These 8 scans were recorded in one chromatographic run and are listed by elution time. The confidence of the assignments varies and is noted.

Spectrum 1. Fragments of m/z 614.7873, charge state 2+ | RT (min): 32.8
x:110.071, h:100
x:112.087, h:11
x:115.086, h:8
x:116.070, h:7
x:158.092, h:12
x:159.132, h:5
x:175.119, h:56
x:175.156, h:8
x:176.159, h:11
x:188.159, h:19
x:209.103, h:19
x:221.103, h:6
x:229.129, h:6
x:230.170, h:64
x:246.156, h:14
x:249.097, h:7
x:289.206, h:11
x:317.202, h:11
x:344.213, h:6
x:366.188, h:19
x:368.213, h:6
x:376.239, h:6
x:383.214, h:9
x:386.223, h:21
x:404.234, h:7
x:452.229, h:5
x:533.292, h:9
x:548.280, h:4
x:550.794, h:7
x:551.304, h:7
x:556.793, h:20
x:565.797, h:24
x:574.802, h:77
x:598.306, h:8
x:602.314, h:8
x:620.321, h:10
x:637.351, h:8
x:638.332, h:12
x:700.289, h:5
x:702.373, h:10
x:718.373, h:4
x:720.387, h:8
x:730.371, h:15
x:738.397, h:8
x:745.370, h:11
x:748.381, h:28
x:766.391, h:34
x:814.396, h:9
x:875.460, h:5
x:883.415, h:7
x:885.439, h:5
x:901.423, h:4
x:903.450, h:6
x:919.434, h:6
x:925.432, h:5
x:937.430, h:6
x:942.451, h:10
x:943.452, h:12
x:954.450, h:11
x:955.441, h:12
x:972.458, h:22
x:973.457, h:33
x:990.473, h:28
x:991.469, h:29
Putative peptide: [+229.1629]-SS[+79.9663]FSQHAR
ID confidence: very likely, 90%
Other candidates: [+229.1629]-SSFS[+79.9663]QHAR [long shot, 10%]
Chemical formula: C46[13C]4H79N15[15N]O18P; Theoretical neutral mass: 1227.5600 Da; Protein: Prelamin-A/C (LMNA, P02545); Residues: 428-435
Assignments under the best match:
175.12 → y1 +R
246.16 → y2 +A
383.21 → y3 +H
598.31 → y5 +SQ
745.37 → y6 +F
317.20 → b1 +[+229.1629]-S
158.09 → y1-NH3
229.13 → y2-NH3
366.19 → y3-NH3
814.40 → y7-H3PO4
386.22 → b2-H3PO4
533.29 → b3-H3PO4
620.32 → b4-H3PO4
700.29 → b4-H2O
748.38 → b5-H3PO4
885.44 → b6-H3PO4
289.21 → a1
565.80 → precursor-H3PO4^2+
110.07 → Imm-H
112.09 → Imm-R-NH3
230.17 → whole tag

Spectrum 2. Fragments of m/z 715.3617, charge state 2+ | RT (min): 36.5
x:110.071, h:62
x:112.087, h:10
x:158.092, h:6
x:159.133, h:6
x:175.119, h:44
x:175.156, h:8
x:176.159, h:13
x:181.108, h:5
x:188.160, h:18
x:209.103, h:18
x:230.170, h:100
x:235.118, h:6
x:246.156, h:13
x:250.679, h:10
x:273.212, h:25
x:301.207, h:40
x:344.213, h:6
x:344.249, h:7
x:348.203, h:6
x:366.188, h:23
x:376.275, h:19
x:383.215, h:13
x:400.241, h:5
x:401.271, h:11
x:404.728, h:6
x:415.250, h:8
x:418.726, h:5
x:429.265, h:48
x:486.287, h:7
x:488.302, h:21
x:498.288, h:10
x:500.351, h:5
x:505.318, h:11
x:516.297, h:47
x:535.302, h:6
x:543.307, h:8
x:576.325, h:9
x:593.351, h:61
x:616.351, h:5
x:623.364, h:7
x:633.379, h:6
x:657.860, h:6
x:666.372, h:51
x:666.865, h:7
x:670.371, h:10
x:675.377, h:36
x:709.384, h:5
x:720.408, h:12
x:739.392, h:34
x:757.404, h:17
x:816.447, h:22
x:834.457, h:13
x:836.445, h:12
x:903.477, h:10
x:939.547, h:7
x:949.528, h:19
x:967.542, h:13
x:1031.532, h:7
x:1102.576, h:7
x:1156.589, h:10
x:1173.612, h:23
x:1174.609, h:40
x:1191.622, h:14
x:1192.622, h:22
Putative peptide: [+229.1629]-AQSPGS[+79.9663]PLHAR
ID confidence: near certain, 99%
Chemical formula: C55[13C]4H98N18[15N]O20P; Theoretical neutral mass: 1428.7078 Da; Protein: Protein Shroom2 (SHROOM2, Q13796); Residues: 1034-1044
Assignments:
175.12 → y1 +R
246.16 → y2 +A
383.22 → y3 +H
593.35 → y5 +PL
301.21 → b1 +[+229.1629]-A
429.27 → b2 +Q
516.30 → b3 +S
670.37 → b5 +PG
158.09 → y1-NH3
366.19 → y3-NH3
576.33 → y5-NH3
816.45 → y8-H3PO4
903.48 → y9-H3PO4
1031.53 → y10-H3PO4
498.29 → b3-H2O
739.39 → b6-H3PO4
836.45 → b7-H3PO4
949.53 → b8-H3PO4
273.21 → a1
401.27 → a2
488.30 → a3
666.37 → precursor-H3PO4^2+
181.11 → internal HA-CO
209.10 → internal HA
348.20 → internal PLH
110.07 → Imm-H
112.09 → Imm-R-NH3
230.17 → whole tag

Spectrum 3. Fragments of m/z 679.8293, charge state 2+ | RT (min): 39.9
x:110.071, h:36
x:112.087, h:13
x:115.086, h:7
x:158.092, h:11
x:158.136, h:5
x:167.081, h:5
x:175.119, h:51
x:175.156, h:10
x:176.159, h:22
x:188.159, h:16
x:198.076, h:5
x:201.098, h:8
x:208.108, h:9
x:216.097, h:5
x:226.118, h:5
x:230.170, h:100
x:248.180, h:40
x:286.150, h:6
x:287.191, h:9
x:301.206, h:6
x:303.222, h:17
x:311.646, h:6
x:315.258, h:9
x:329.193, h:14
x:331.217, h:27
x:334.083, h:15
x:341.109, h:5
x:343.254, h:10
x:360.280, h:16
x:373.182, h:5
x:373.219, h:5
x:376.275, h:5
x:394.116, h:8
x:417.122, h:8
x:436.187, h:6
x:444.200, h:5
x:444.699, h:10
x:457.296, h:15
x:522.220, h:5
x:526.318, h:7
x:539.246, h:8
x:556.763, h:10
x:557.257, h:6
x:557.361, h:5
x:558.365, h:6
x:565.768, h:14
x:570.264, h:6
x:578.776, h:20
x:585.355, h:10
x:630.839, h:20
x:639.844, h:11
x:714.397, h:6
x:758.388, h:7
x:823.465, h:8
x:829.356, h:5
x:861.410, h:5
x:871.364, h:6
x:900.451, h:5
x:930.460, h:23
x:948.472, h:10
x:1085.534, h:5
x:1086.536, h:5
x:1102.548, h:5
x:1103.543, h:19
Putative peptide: [+229.1629]-TPSS[+79.9663]SSLSQR
ID confidence: long shot, 25%
Other candidates: [+229.1629]-TPS[+79.9663]SSSLSQR [long shot, 25%]; [+229.1629]-TPSSS[+79.9663]SLSQR [long shot, 25%]; [+229.1629]-TPSSSS[+79.9663]LSQR [long shot, 15%]; another sequence or form [long shot, 10%]
Protein: Rac GTPase-activating protein 1 (RACGAP1, Q9H0H5); Residues: 588-597
Assignments under the best match:
175.12 → y1 +R
331.22 → b1 +[+229.1629]-T
158.09 → y1-NH3
286.15 → y2-NH3
373.18 → y3-NH3
930.46 → y9-H3PO4
758.39 → b6-H3PO4
303.22 → a1
630.84 → precursor-H3PO4^2+
112.09 → Imm-R-NH3
230.17 → whole tag

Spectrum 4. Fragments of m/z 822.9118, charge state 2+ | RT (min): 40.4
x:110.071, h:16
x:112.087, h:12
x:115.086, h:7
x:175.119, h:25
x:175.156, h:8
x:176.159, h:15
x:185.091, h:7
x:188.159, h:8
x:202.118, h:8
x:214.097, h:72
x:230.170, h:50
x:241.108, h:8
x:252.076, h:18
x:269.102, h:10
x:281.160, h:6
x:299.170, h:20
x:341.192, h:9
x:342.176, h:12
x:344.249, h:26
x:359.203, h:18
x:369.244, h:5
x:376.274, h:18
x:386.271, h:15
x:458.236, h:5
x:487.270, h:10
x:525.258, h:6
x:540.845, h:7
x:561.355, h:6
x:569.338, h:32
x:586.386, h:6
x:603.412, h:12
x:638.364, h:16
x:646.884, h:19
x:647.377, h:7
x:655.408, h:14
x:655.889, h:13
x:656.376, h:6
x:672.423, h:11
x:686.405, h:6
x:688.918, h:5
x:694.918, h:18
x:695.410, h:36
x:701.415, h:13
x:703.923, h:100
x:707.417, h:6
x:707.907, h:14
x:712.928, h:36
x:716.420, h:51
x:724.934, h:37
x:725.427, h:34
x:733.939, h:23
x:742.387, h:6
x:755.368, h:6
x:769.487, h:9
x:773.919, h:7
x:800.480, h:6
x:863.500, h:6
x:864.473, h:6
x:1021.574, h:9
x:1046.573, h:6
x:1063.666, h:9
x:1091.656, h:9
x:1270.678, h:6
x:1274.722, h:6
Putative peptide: [+229.1629]-RSLS[+79.9663]RS[+79.9663]PLPSR
ID confidence: likely, 80%
Other candidates: [+229.1629]-RS[+79.9663]LSRS[+79.9663]PLPSR [long shot, 10%]
Protein: Cyclin-dependent kinase 12 (CDK12, Q9NYV4); Residues: 340-350
Assignments under the best match:
175.12 → y1 +R
359.20 → y3 +PS
569.34 → y5 +PL
386.27 → b1 +[+229.1629]-R
586.39 → b3 +SL
341.19 → y3-H2O
342.18 → y3-NH3
638.36 → y6-H3PO4
655.41 → b4-H3PO4
773.92 → precursor-H3PO4^2+
112.09 → Imm-R-NH3
230.17 → whole tag

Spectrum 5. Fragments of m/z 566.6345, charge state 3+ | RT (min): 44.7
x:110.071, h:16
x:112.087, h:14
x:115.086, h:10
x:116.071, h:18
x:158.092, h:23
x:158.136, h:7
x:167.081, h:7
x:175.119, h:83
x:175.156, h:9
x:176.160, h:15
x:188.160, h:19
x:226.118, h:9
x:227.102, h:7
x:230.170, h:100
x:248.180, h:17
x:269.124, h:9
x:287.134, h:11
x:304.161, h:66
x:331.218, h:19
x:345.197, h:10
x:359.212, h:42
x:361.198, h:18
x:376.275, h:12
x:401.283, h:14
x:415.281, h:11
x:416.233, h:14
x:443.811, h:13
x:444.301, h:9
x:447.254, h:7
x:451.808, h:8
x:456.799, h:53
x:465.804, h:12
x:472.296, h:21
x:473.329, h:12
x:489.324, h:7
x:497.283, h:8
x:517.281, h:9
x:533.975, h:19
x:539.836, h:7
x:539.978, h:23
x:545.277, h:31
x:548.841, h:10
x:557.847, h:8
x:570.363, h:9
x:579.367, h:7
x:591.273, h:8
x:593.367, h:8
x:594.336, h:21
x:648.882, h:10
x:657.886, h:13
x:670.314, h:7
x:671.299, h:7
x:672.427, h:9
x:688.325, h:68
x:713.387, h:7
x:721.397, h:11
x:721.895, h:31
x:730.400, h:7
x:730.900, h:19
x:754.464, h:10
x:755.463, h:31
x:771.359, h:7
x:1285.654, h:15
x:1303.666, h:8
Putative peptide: [+229.1629]-ELK[+229.1629]T[+79.9663]PSAEER
ID confidence: near certain, 99%
Chemical formula: C64[13C]8H123N16[15N]2O26P; Theoretical neutral mass: 1696.8803 Da; Protein: DDB1- and CUL4-associated factor 6 (DCAF6, Q58WW2); Residues: 289-298
Assignments:
175.12 → y1 +R
304.16 → y2 +E
591.27 → y5 +SAE
688.33 → y6 +P
359.21 → b1 +[+229.1629]-E
472.30 → b2 +L
415.28 → b3^2+ +K[+229.1629]
158.09 → y1-NH3
287.13 → y2-NH3
670.31 → y6-H2O
671.30 → y6-NH3
771.36 → y7-H3PO4
456.80 → b4-H3PO4^2+
548.84 → b6-H3PO4^2+
648.88 → b8-H3PO4^2+
331.22 → a1
444.30 → a2
533.98 → precursor-H3PO4^3+
112.09 → Imm-R-NH3
230.17 → whole tag

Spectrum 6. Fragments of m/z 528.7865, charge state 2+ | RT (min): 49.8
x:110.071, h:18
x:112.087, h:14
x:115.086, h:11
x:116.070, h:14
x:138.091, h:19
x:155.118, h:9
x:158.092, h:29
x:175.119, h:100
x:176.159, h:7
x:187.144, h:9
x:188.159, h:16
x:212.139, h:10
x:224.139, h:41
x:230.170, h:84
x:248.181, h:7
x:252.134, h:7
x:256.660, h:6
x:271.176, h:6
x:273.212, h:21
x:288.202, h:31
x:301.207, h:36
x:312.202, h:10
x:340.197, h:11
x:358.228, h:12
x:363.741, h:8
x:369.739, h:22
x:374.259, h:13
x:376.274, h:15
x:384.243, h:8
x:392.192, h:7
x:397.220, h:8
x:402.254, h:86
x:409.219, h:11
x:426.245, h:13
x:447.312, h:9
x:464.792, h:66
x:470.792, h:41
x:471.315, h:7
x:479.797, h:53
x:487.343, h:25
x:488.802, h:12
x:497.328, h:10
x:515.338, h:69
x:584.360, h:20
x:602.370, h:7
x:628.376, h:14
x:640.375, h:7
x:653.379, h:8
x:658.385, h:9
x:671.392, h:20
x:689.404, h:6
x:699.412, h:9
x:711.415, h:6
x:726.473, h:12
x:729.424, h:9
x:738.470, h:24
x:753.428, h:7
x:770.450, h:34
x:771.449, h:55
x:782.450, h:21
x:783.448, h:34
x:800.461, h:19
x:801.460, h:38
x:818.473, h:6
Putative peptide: [+229.1629]-ATLSS[+79.9663]IR
ID confidence: very likely, 90%
Other candidates: [+229.1629]-ATLS[+79.9663]SIR [long shot, 5%]
Chemical formula: C39[13C]4H79N11[15N]O16P; Theoretical neutral mass: 1055.5579 Da; Protein: Large ribosomal subunit protein eL28 (RPL28, P46779); Residues: 88-94
Assignments under the best match:
175.12 → y1 +R
288.20 → y2 +I
301.21 → b1 +[+229.1629]-A
402.25 → b2 +T
515.34 → b3 +L
602.37 → b4 +S
158.09 → y1-NH3
271.18 → y2-NH3
658.39 → y6-H3PO4
384.24 → b2-H2O
497.33 → b3-H2O
584.36 → b4-H2O
671.39 → b5-H3PO4
273.21 → a1
374.26 → a2
487.34 → a3
479.80 → precursor-H3PO4^2+
112.09 → Imm-R-NH3
230.17 → whole tag

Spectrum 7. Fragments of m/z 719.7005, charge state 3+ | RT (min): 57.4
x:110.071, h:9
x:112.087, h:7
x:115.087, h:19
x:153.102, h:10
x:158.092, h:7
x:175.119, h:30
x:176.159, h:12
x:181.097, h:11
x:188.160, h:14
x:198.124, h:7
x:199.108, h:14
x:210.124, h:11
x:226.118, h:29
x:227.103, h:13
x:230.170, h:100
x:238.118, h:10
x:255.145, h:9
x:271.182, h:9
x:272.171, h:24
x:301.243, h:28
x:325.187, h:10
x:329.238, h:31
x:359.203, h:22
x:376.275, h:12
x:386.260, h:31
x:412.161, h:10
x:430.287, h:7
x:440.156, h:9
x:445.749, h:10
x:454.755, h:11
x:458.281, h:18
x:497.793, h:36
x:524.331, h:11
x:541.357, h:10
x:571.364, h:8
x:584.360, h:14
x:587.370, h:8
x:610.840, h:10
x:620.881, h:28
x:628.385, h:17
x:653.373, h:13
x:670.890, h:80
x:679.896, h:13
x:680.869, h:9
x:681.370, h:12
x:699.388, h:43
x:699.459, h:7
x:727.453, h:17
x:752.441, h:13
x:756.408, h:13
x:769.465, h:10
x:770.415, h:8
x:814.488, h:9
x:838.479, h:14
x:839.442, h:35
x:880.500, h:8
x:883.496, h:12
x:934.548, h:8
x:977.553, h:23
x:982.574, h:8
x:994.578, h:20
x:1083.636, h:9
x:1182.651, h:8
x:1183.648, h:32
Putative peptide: [+229.1629]-VGPTDGT[+79.9663]PEPQVELRPR
ID confidence: near certain, 99%
Chemical formula: C87[13C]4H151N25[15N]O32P; Theoretical neutral mass: 2156.0830 Da; Protein: Piezo-type mechanosensitive ion channel component 1 (PIEZO1, Q92508); Residues: 1848-1864
Assignments:
175.12 → y1 +R
272.17 → y2 +P
541.36 → y4 +LR
271.18 → y4^2+
769.47 → y6 +VE
994.58 → y8 +PQ
497.79 → y8^2+
610.84 → y10^2+ +PE
329.24 → b1 +[+229.1629]-V
386.26 → b2 +G
584.36 → b4 +PT
699.39 → b5 +D
756.41 → b6 +G
158.09 → y1-NH3
255.15 → y2-NH3
524.33 → y4-NH3
653.37 → y5-NH3
752.44 → y6-NH3
880.50 → y7-NH3
977.55 → y8-NH3
680.87 → y12-H3PO4^2+
681.37 → b5-H2O
839.44 → b7-H3PO4
301.24 → a1
181.10 → internal PT-H2O
198.12 → internal PQ-CO
199.11 → internal PT
226.12 → internal PQ
227.10 → internal PE
325.19 → internal PQV
112.09 → Imm-R-NH3
230.17 → whole tag

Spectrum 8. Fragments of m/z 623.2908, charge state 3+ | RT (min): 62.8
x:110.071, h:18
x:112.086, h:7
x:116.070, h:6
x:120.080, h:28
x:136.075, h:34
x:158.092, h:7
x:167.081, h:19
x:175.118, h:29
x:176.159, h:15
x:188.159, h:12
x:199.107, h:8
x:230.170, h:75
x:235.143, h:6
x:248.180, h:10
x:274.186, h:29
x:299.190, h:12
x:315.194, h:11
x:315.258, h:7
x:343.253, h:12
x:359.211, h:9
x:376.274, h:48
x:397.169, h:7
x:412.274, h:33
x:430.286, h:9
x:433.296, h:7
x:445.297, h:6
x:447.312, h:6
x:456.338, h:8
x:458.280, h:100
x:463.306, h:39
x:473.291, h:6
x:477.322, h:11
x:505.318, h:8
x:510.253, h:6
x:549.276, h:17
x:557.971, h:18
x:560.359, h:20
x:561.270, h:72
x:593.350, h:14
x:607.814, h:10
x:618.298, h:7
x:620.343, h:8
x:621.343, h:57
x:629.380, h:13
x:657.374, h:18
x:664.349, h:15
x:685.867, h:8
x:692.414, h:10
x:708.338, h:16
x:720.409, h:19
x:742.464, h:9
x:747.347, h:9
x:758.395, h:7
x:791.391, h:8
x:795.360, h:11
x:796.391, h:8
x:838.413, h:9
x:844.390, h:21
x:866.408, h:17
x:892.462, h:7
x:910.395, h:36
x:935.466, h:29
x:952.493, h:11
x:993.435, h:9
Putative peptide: [+229.1629]-LDYVPSS[+79.9663]AS[+79.9663]REVR
ID confidence: long shot, 35%
Other candidates: [+229.1629]-LDYVPS[+79.9663]SAS[+79.9663]REVR [long shot, 35%]; [+229.1629]-LDYVPS[+79.9663]S[+79.9663]ASREVR [long shot, 30%]
Protein: Protein FAM83H (FAM83H, Q6ZRV2); Residues: 508-520
Assignments under the best match:
175.12 → y1 +R
274.19 → y2 +V
343.25 → b1 +[+229.1629]-L
458.28 → b2 +D
621.34 → b3 +Y
720.41 → b4 +V
158.09 → y1-NH3
315.26 → a1
430.29 → a2
593.35 → a3
692.41 → a4
112.09 → Imm-R-NH3
136.08 → Imm-Y
230.17 → whole tag

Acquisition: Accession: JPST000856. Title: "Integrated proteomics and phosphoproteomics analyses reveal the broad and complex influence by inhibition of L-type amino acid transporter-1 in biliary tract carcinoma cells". The sample was prepared from Homo sapiens. Sample conditions: strain: KKU-100; material: biliary tract cancer cells; extract: IMAC phosphopeptide enrichment. Digestion of the proteins employed trypsin. Acquisition was done on Q Exactive.